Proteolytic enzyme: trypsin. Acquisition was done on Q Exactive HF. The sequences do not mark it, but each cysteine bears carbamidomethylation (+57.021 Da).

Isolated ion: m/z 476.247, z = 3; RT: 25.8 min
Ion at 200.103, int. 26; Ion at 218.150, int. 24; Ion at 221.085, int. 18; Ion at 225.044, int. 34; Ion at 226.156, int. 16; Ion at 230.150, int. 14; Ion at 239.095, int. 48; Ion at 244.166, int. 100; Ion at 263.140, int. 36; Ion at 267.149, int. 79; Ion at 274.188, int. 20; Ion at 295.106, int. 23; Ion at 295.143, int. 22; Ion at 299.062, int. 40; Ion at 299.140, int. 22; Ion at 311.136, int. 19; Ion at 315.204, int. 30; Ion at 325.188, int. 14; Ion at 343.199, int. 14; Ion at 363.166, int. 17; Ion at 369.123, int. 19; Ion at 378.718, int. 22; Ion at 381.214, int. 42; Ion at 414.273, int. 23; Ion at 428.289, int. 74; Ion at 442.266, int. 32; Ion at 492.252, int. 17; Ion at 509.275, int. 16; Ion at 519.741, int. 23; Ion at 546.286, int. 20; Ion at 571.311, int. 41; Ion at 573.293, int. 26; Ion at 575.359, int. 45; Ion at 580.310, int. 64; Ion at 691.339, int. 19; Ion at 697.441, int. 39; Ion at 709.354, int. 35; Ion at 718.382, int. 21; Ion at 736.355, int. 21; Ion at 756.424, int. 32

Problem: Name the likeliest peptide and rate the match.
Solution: KVDVEFEAQYAK 0.99

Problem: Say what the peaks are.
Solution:
y(5): 580.310
y(3): 381.214
b(5): 571.311
y(6): 709.354
b(4): 442.266
a(3): 315.204
y(2): 218.150
a(4): 414.273
b(6): 718.382
y(6)-H2O: 691.339
internal AQY: 363.166
y(4)-NH3: 492.252
y(4): 509.275
b(3)-H2O: 325.188
b(3): 343.199

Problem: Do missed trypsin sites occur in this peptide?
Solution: The chain stayed uncut after K1, which makes 1.

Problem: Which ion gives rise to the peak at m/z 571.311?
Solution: At m/z 571.311 the ion is b(5), which denotes the first 5 residues (KVDVE), charge 1+.